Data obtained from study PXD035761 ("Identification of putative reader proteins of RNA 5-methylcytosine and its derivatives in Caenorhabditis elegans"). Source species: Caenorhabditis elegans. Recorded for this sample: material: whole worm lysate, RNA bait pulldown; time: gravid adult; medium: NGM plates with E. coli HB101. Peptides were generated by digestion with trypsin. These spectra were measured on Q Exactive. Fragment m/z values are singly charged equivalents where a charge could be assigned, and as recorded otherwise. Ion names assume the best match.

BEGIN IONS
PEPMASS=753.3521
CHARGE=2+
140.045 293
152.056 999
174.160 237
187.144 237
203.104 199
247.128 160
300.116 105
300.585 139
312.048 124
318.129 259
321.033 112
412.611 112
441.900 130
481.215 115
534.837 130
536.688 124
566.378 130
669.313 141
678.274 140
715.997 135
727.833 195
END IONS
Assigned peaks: b2 at 203.104; y2 at 247.128; b3-H2O at 300.116; b3 at 318.129; b7-H2O at 669.313
ID: TTDVAAQLDNETLD (60%)
Measured neutral mass: 1504.690 Da